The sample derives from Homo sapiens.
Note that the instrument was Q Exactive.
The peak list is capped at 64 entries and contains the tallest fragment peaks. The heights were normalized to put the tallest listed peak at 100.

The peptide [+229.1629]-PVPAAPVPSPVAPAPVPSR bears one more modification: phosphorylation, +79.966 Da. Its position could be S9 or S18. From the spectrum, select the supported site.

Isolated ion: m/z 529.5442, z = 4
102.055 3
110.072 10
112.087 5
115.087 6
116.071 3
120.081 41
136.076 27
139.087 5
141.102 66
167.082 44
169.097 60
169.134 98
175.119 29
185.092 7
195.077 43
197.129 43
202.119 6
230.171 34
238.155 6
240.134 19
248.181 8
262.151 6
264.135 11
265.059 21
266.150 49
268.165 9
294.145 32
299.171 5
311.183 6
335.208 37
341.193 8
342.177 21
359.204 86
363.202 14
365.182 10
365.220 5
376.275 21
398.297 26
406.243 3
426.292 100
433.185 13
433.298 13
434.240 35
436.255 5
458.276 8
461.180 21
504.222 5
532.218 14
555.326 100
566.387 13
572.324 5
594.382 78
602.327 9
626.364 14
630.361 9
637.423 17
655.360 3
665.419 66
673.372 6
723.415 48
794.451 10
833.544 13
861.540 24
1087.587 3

With the modification at S9, the peptide reads [+229.1629]-PVPAAPVPS[+79.9663]PVAPAPVPSR. The assignment to S9 agrees with y3 at 359.204, y5 at 555.326 and y7 at 723.415, while the assignment to S18 does not.

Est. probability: 99%
Annotation: y1 +R at 175.119, y2 +S at 262.151, y3 +P at 359.204, y4 +V at 458.276, y5 +P at 555.326, y6 +A at 626.364, y7 +P at 723.415, y8 +A at 794.451, b2 +[+229.1629]-PV at 426.292, b4 +PA at 594.382, b5 +A at 665.419, b7 +PV at 861.540, y3-H2O at 341.193, y3-NH3 at 342.177, a2 at 398.297, a4 at 566.387, a5 at 637.423, a7 at 833.544, internal-PAA at 240.134, internal-PAP at 266.150, internal-VPA at 268.165, internal-APVP at 365.220, internal-PAAPV at 436.255, internal-PVPS[+79.9663] at 461.180, internal-PS[+79.9663]PVA at 532.218, R-NH3 immonium at 112.087, whole tag at 230.171